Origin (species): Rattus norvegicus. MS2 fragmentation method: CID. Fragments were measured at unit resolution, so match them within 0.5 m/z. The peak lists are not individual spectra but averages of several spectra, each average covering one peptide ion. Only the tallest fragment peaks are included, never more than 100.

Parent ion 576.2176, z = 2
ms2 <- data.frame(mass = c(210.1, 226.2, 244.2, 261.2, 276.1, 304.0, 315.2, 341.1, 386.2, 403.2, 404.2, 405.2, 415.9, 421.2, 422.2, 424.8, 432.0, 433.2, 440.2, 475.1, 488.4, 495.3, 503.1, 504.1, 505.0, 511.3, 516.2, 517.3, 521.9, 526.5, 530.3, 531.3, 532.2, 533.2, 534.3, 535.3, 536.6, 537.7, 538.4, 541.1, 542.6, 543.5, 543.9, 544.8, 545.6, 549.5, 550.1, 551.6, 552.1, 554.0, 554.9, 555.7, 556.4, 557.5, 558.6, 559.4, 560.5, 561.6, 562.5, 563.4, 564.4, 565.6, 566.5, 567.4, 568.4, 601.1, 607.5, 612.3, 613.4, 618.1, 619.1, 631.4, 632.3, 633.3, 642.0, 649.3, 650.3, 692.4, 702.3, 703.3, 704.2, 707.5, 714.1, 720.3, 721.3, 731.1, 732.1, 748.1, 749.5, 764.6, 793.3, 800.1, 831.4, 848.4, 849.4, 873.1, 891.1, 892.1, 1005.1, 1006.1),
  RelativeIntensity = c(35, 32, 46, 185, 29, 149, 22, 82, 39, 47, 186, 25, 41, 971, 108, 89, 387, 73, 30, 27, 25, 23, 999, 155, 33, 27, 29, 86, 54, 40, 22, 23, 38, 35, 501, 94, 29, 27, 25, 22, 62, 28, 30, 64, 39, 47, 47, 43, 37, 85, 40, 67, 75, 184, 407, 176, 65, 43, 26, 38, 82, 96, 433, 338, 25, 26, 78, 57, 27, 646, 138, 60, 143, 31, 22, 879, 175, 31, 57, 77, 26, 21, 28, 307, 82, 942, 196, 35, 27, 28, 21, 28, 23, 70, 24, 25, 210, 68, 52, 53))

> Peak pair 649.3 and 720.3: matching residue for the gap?
The interval measures 71.0 and matches alanine (A), residue mass 71.0.

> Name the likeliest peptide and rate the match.
#1 C[Pyro-carbamidomethyl]C[Carbamidomethyl]QADLC[Carbamidomethyl]NK (prob. 0.99)

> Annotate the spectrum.
b4	503.1
y3	421.2
b6	731.1
y5	649.3
b5	618.1
y4	534.3
b3	432.0
y6	720.3
b7	891.1
b6 M+1	732.1
a3 or y3-NH3	404.2
y2	261.2
y5 M+1	650.3
b4 M+1	504.1
b2	304.0
y5-NH3	632.3
b5 M+1	619.1
y3 M+1	422.2
y4 M+1	535.3
y7^2	424.8
y4-NH3	517.3
y6 M+1	721.3
y7	848.4
b7 M+1	892.1
y6-H2O	702.3
y5-NH3 M+1	633.3
a2	276.1
b5-NH3	601.1
y7 M+1	849.4

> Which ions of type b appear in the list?
b2, b3, b4, b5, b6 and b7.

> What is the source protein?
CD59 glycoprotein (Cd59, P27274), residues 85 to 93.